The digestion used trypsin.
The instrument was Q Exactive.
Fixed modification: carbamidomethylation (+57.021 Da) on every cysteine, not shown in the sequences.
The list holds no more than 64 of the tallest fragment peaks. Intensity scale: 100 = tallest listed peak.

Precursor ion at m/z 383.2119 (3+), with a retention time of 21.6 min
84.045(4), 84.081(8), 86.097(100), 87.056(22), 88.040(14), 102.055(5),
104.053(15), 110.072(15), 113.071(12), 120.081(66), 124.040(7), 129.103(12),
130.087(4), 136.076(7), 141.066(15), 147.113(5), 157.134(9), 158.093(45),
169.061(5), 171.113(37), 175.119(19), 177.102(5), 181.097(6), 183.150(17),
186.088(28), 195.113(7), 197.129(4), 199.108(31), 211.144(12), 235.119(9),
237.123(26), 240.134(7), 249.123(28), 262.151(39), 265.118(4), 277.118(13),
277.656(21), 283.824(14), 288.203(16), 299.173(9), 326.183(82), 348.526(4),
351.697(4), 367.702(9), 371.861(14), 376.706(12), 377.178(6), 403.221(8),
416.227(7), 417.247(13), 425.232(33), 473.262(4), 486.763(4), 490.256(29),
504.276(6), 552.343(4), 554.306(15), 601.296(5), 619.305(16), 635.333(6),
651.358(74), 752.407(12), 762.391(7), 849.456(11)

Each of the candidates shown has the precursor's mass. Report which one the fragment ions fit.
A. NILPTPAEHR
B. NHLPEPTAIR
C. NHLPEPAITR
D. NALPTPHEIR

Answer D: NALPTPHEIR.

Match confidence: 99%
Marked peaks:
84.045 → immonium E-H2O
86.097 → immonium L/I
87.056 → a(1)
102.055 → immonium E
110.072 → immonium H
158.093 → a(2)
169.061 → b(2)-NH3
171.113 → int PT-CO
175.119 → y(1)
181.097 → int PT-H2O
183.150 → int LP-CO
186.088 → b(2)
199.108 → int PT
211.144 → int LP
235.119 → int PH
277.656 → y(4)^2+
283.824 → y(7)^3+
288.203 → y(2)
299.173 → b(3)
326.183 → y(5)^2+
367.702 → y(6)-H2O^2+
376.706 → y(6)^2+
416.227 → y(7)-H2O^2+
417.247 → y(3)
425.232 → y(7)^2+
473.262 → y(8)-NH3^2+
554.306 → y(4)
651.358 → y(5)
752.407 → y(6)
849.456 → y(7)